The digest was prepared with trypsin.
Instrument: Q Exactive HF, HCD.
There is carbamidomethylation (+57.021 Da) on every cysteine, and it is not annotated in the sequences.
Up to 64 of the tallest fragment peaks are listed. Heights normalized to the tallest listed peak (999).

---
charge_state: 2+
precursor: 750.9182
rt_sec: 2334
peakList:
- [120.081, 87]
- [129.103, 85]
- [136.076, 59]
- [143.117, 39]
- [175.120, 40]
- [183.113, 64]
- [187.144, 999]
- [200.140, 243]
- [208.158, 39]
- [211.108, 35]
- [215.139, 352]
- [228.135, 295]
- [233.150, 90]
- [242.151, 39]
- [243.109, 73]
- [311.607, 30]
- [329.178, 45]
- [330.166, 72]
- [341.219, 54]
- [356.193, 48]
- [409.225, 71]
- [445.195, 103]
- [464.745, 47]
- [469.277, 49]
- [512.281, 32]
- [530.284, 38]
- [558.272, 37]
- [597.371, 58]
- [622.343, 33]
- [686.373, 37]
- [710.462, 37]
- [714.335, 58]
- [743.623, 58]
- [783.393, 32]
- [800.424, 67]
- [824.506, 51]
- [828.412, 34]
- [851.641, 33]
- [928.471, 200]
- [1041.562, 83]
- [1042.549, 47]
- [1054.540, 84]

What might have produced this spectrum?
TIDDLKNQILNLT
Est. probability: 0.99
Lower-ranked matches: n/a

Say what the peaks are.
- y2+, 233.15
- b2+, 215.14
- b3+, 330.17
- b4+, 445.20
- b5+, 558.27
- b6+, 686.37
- b7+, 800.42
- b8+, 928.47
- b8++, 464.75
- b9+, 1041.56
- y3-H2O+, 329.18
- b7-NH3+, 783.39
- b9-H2O++, 512.28
- a2+, 187.14
- a5+, 530.28
- int. LN-CO, 200.14
- int. LN, 228.14
- int. QI, 242.15
- int. NQ, 243.11
- int. ILN, 341.22
- int. NQI, 356.19
- int. NQIL, 469.28

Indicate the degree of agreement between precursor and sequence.
The deviation from the calculated m/z of 750.9170 is +1.5 ppm.

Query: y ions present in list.
y2.

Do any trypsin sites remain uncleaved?
1: after K6.

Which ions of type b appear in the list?
b2, b3, b4, b5, b6, b7, b8 and b9.